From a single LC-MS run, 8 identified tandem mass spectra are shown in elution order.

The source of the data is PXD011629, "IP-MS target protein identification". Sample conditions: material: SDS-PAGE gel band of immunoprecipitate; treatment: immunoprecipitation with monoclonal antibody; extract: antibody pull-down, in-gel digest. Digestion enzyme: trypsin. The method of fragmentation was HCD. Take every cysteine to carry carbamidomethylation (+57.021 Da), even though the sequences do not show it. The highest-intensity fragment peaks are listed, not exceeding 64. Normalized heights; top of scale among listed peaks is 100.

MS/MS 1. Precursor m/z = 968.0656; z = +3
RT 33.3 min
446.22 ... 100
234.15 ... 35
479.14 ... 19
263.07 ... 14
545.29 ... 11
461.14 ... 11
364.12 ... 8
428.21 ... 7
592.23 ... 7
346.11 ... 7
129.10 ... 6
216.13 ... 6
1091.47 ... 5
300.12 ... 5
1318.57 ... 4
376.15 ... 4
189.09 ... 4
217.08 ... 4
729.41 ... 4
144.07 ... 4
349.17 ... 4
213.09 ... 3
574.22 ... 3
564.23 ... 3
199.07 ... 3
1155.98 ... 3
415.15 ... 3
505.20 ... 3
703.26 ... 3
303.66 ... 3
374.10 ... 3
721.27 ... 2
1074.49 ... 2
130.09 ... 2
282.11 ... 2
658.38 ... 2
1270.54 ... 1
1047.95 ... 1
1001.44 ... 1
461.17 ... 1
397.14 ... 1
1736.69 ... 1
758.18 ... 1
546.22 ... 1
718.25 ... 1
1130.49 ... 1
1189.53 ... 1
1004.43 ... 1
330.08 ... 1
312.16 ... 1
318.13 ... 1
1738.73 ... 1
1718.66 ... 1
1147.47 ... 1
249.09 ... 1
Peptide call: DTM(ox)DLESSSSEEEKEDDDDALVPDSK
Estimated confidence: 0.99
Runners-up: none in contention
Precursor mass error: +1.1 ppm | Explained intensity: 92%
Peaks accounted for: y1-H2O 129.10, y1-NH3 130.09, a2 189.09, b2-H2O 199.07, internal PD 213.09, y2-H2O 216.13, b2 217.08, y2 234.15, internal TM(ox) 249.09, internal M(ox)D 263.07, b3-CH4SO 300.12, internal VPD 312.16, b3-H2O 346.11, y3 349.17, b3 364.12, internal M(ox)DL 376.15, b4-CH4SO 415.15, y4-H2O 428.21, y4 446.22, b4-H2O 461.14, b4 479.14, internal M(ox)DLE 505.20, y5 545.29, a5 564.23, b5-H2O 574.22, b5 592.23, y6 658.38, b6-H2O 703.26, b6 721.27, y7 729.41, y18 2+ 1004.43, y19 2+ 1047.95, y10 1074.49, y20 2+ 1091.47, y21-NH3 2+ 1147.47, y21 2+ 1155.98, y11 1189.53, y12 1318.57

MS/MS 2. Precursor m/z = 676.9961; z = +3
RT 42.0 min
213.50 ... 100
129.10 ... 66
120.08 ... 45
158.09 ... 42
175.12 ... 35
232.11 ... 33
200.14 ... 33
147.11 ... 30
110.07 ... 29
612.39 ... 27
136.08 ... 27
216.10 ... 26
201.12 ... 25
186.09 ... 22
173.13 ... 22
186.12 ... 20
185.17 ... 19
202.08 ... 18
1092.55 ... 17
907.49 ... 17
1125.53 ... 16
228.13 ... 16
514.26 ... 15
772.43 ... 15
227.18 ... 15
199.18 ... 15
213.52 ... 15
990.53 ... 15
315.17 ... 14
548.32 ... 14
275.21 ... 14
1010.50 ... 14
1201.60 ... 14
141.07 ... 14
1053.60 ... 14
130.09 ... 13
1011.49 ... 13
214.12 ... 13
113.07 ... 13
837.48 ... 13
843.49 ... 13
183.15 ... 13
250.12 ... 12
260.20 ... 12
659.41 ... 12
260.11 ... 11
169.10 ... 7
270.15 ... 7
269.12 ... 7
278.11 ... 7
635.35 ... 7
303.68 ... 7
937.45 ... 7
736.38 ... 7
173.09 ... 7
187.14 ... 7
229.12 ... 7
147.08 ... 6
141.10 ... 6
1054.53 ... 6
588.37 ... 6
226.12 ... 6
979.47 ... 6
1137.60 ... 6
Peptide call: NATNVEQAFM(ox)TM(ox)AAEIKK
Estimated confidence: 0.90
Runners-up: none in contention
Precursor mass error: +0.4 ppm | Explained intensity: 30%
Peaks accounted for: imm(F) 120.08, y1-H2O 129.10, y1-NH3 130.09, y1 147.11, a2 158.09, b2 186.09, b3-H2O 269.12, y2 275.21, internal TNV 315.17, y5 588.37, y6 659.41, y8-CH4SO 843.49, y8 907.49, y9-CH4SO 990.53, y9 1054.53, y10-CH4SO 1137.60, y10 1201.60

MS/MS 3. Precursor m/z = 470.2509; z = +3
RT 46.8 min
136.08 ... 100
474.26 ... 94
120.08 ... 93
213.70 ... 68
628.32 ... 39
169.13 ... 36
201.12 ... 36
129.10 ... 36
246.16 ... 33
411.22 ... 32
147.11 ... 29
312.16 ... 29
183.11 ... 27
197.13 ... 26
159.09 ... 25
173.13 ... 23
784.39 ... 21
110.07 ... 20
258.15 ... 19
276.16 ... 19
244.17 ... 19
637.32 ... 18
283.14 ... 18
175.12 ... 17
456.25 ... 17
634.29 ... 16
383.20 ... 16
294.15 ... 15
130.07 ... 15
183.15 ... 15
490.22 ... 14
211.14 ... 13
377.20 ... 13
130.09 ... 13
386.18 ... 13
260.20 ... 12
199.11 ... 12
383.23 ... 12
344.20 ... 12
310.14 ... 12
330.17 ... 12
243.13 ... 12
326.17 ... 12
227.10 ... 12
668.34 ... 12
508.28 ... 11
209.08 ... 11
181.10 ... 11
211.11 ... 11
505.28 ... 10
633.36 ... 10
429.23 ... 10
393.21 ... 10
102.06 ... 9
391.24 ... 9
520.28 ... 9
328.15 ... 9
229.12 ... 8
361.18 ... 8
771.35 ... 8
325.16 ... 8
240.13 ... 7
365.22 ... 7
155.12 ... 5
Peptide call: EVTVPVFYPTEK
Estimated confidence: 0.99
Runners-up: none in contention
Precursor mass error: +1.6 ppm | Explained intensity: 56%
Peaks accounted for: a1 102.06, imm(F) 120.08, y1-H2O 129.10, y1-NH3 130.09, imm(Y) 136.08, y1 147.11, internal VP-CO 169.13, internal PT-H2O 181.10, internal VP 197.13, internal PT 199.11, a2 201.12, b2-H2O 211.11, b2 229.12, y2-H2O 258.15, y2 276.16, internal PTE-H2O 310.14, b3-H2O 312.16, internal PTE 328.15, b3 330.17, internal PVF 344.20, y3 377.20, b4-H2O 411.22, b4 429.23, y4-H2O 456.25, y4 474.26, b5-H2O 508.28, y5 637.32, y6 784.39

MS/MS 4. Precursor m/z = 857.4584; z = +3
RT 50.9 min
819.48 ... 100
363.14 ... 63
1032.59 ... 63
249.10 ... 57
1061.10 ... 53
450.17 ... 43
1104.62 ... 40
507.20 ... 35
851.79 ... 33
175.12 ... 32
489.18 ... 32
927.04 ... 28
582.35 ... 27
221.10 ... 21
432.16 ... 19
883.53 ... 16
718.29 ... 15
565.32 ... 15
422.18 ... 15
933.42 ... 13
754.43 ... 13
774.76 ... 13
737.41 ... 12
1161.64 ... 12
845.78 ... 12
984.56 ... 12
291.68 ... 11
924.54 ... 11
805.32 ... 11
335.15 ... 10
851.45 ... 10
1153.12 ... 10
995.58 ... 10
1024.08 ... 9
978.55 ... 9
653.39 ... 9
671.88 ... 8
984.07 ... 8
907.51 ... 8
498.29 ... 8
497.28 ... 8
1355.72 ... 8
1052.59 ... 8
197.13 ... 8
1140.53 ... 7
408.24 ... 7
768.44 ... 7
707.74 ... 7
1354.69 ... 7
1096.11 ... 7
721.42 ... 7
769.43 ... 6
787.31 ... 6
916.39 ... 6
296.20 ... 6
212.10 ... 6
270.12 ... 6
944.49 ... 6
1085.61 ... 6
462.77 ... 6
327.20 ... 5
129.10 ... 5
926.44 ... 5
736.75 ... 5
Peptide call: (pyro)-QHNSGPNSKPVVSFIAGLTAPPGRR
Estimated confidence: 0.99
Runners-up: none in contention
Precursor mass error: +0.8 ppm | Explained intensity: 92%
Peaks accounted for: y1 175.12, internal PV 197.13, internal PN 212.10, a2 221.10, b2 249.10, y5 2+ 291.68, internal PVV 296.20, y6 2+ 327.20, a3 335.15, b3 363.14, internal PPGR 408.24, a4 422.18, b4-H2O 432.16, b4 450.17, y9 2+ 462.77, b5-H2O 489.18, y10 2+ 498.29, b5 507.20, y5-NH3 565.32, y5 582.35, y6 653.39, y13 2+ 671.88, b7 718.29, y14 2+ 721.42, y22 3+ 736.75, y7-NH3 737.41, y7 754.43, y23 3+ 774.76, b8-H2O 787.31, b8 805.32, y16 2+ 819.48, parent-H2O 3+ 851.45, parent-NH3 3+ 851.79, y17 2+ 883.53, y9-NH3 907.51, b9-NH3 916.39, y9 924.54, y18 2+ 927.04, b9 933.42, y10-NH3 978.55, y19 2+ 984.07, y19 2+ isotope 984.56, y10 995.58, y20-NH3 2+ 1024.08, y20 2+ 1032.59, y21-NH3 2+ 1052.59, y21 2+ 1061.10, y22-NH3 2+ 1096.11, y22 2+ 1104.62, y23-NH3 2+ 1153.12, y23 2+ 1161.64

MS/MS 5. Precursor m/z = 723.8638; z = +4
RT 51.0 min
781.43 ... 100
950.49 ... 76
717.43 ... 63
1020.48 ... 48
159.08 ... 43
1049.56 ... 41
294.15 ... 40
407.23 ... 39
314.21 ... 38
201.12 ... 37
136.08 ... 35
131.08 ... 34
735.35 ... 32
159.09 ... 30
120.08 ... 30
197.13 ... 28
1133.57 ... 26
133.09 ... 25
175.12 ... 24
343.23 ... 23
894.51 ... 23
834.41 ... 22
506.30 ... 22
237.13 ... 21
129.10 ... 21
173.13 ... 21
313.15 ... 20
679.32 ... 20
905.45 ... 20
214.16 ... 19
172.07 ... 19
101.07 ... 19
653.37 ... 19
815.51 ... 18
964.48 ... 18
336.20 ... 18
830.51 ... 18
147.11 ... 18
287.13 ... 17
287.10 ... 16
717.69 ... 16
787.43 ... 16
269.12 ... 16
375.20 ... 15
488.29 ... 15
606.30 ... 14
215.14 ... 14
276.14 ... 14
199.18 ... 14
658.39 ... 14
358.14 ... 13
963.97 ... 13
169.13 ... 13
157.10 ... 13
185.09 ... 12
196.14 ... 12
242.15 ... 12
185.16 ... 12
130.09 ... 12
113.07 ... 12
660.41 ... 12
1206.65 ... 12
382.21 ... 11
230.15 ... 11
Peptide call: ASNGDAWVEAHGKLYSPSQIGAFVLM(ox)K
Estimated confidence: 0.90
Runners-up: none in contention
Precursor mass error: -0.5 ppm | Explained intensity: 47%
Peaks accounted for: imm(Q) 101.07, imm(F) 120.08, y1-H2O 129.10, y1-NH3 130.09, a2 131.08, imm(Y) 136.08, y1 147.11, b2 159.08, imm(W) 159.09, y2-CH4SO 230.15, internal IGA 242.15, internal GAF 276.14, internal NGD 287.10, y2 294.15, internal PSQ 313.15, y3-CH4SO 343.23, internal NGDA 358.14, internal GAFV 375.20, y3 407.23, y4 506.30, y5 653.37, y6-CH4SO 660.41, y7-CH4SO 717.43, y7 781.43, y8-CH4SO 830.51, y8 894.51, y11 1206.65

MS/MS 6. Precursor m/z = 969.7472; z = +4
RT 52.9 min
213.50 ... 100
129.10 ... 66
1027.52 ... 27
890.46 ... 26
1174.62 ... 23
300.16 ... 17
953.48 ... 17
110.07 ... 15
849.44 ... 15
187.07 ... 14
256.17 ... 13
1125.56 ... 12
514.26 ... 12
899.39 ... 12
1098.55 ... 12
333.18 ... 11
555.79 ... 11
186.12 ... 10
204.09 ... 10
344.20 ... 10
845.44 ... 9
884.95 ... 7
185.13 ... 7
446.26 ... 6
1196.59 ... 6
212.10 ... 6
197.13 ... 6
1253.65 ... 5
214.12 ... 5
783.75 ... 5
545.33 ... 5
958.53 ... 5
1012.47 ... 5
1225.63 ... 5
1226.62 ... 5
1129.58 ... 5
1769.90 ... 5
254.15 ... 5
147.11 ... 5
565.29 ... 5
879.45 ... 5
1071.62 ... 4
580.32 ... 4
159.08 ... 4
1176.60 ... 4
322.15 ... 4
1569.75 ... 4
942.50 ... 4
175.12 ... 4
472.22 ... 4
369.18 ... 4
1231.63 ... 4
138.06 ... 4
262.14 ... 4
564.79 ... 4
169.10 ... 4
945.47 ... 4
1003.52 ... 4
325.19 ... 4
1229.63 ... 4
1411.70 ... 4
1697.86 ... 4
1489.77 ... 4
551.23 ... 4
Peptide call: DAIKPNLM(ox)QTLEGTPVFVHAGPFANIAHGNSSVLADK
Estimated confidence: 0.90
Runners-up: none in contention
Precursor mass error: -2.0 ppm | Explained intensity: 53%
Peaks accounted for: imm(H) 110.07, y1-H2O 129.10, y1 147.11, a2 159.08, b2 187.07, b5-H2O 2+ 254.15, y2 262.14, b3 300.16, internal PNL 325.19, y3 333.18, internal PVF 344.20, y4 446.26, internal PNLM(ox) 472.22, b9 2+ 514.26, y5 545.33, b10-H2O 2+ 555.79, b10 2+ 564.79, b10 2+ isotope 565.29, y17 2+ 849.44, y18 2+ 884.95, y9 890.46, y19 2+ 953.48, b9 1027.52, y11 1098.55, y23 2+ 1174.62, b23-H2O 2+ 1231.63, y25 2+ 1253.65, y17 1697.86

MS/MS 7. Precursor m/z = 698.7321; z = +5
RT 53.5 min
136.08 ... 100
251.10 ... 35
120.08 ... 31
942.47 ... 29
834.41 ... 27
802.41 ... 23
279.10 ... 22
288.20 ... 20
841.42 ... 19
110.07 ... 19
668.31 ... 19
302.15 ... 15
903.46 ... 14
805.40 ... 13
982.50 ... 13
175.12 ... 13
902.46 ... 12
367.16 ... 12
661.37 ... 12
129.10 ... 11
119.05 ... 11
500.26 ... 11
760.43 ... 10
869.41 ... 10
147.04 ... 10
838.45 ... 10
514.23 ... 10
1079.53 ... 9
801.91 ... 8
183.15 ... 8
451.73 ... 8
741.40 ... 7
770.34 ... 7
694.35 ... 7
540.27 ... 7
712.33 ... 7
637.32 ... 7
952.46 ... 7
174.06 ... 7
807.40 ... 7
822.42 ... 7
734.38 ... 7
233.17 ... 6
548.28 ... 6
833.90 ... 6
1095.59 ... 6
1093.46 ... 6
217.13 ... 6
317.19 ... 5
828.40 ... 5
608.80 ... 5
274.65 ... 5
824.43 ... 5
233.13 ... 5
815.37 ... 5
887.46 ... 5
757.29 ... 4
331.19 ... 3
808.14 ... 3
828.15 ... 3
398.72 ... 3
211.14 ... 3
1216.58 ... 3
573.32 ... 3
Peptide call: YLIEHGIVDNWDDM(ox)EKIWHHTFYNELR
Estimated confidence: 0.85
Runners-up: anything else [0.15]
Precursor mass error: -0.2 ppm | Explained intensity: 36%
Peaks accounted for: imm(H) 110.07, imm(F) 120.08, imm(Y) 136.08, y1 175.12, y2 288.20, y8 2+ 540.27, y9 2+ 608.80, y5 694.35, y12 2+ 822.42, y6 841.42, y7 942.47, y8 1079.53, y9 1216.58

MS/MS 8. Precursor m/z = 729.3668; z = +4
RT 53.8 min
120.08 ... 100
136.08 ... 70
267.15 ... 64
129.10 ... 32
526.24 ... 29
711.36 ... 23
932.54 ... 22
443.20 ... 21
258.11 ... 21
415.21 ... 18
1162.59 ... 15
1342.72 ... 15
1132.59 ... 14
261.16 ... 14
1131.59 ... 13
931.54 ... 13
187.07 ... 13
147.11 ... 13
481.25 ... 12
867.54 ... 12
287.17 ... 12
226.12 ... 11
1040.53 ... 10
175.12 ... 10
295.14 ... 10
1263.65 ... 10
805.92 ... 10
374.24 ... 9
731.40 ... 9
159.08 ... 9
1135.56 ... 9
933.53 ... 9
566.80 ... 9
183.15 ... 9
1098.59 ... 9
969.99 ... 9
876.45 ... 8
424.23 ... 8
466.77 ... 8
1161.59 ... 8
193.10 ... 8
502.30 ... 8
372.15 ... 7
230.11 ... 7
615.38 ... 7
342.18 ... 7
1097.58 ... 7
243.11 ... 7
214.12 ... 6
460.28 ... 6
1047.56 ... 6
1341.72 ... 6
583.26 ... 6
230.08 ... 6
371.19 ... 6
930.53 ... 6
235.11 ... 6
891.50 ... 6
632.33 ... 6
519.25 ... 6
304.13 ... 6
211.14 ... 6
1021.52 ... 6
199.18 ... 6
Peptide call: VNQELAGYTGGDVSFIKEDFELQLNK
Estimated confidence: 0.90
Runners-up: none in contention
Precursor mass error: -0.5 ppm | Explained intensity: 38%
Peaks accounted for: imm(F) 120.08, y1-H2O 129.10, imm(Y) 136.08, y1 147.11, b2 214.12, internal GGD 230.08, y2 261.16, b3 342.18, internal QEL 371.19, internal NQE 372.15, y3 374.24, y4 502.30, y5 615.38, y10 2+ 632.33, y13 2+ 805.92, y7 891.50, y17 2+ 969.99, y9 1135.56, y10 1263.65